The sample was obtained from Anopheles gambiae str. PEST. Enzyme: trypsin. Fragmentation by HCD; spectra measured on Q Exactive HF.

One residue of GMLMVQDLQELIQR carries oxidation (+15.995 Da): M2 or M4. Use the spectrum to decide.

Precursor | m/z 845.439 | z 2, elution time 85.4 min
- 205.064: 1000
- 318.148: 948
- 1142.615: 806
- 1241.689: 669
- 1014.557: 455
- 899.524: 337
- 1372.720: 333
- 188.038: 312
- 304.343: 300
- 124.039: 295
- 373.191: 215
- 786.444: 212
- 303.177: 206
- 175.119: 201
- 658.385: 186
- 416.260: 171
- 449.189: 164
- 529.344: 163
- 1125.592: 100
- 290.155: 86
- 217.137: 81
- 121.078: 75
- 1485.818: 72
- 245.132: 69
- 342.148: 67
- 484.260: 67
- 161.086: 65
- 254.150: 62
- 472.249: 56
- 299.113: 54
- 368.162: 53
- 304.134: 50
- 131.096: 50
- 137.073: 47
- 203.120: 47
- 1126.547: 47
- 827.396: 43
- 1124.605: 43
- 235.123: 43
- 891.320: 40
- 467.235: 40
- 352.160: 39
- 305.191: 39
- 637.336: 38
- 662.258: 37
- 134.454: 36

The assignment to M2 agrees with b2 at 205.064, b3 at 318.148 and y11 at 1372.720, while the assignment to M4 does not. Answer: M2 (GM[Oxidation]LMVQDLQELIQR).

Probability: 0.99
Interpreted peaks: 175.119 y1 | 205.064 b2 | 217.137 internal LM-CO | 245.132 internal LM | 254.150 b3-CH4SO | 290.155 a3 | 303.177 y2 | 318.148 b3 | 416.260 y3 | 449.189 b4 | 484.260 b5-CH4SO | 529.344 y4 | 658.385 y5 | 786.444 y6 | 899.524 y7 | 1014.557 y8 | 1124.605 y9-H2O | 1125.592 y9-NH3 | 1142.615 y9 | 1241.689 y10 | 1372.720 y11 | 1485.818 y12